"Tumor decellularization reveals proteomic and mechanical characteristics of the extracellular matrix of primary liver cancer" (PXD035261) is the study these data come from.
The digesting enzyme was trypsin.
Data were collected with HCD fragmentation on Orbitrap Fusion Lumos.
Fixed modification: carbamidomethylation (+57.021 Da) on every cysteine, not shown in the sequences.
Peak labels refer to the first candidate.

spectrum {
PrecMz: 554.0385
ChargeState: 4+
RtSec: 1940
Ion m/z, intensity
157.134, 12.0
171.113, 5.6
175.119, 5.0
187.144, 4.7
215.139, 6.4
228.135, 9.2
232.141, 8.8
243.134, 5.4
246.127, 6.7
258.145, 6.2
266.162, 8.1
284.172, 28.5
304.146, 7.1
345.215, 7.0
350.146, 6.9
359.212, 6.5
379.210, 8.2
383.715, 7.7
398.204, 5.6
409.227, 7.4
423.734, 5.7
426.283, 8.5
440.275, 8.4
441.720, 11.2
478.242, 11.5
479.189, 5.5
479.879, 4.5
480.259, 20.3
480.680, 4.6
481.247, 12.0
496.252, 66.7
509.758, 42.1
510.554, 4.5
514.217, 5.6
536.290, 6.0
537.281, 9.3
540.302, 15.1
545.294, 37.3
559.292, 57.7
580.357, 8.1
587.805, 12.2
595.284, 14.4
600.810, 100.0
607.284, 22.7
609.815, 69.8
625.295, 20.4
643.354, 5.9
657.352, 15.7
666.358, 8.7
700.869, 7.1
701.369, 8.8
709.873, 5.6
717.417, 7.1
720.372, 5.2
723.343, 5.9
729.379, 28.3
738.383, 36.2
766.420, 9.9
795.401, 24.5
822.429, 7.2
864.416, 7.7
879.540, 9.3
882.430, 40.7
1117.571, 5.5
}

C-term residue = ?
K (lysine).

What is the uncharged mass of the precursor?
Take the m/z, subtract 1.00728, multiply what remains by 4, and you get 2212.125 Da.

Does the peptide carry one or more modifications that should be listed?
No, nothing to report.

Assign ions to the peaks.
ion	m/z
y2+ +HK	284.17
y4+ +PD	496.25
y5+ +E	625.30
y6+ +L	738.38
y7+ +G	795.40
y7++	398.20
y8+ +S	882.43
y8++	441.72
b2+ +AV	171.11
b4+ +RV	426.28
b6+ +PG	580.36
b7+ +H	717.42
b7++	359.21
b8++ +E	423.73
b9++ +D	481.25
b10++ +G	509.76
b11+ +V	1117.57
b11++	559.29
b12++ +T	609.82
b13++ +I	666.36
b14++ +S	709.87
y2-H2O+	266.16
y4-H2O+	478.24
y5-H2O+	607.28
y5-H2O++	304.15
y6-H2O+	720.37
y8-H2O+	864.42
b12-H2O++	600.81
b13-H2O++	657.35
b14-H2O++	700.87
b15-H2O++	729.38
internal-TI-CO	187.14
internal-TI	215.14
internal-LE	243.13
internal-GVT	258.15
internal-PDH	350.15
internal-EPDH	479.19
b14-H2O++ isotope	701.37

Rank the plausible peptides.
AVRVPGHEDGVTISGLEPDHK
How sure: 0.99
Next best: -

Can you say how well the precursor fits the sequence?
Referenced to the computed m/z of 554.0382, the error is +0.6 ppm.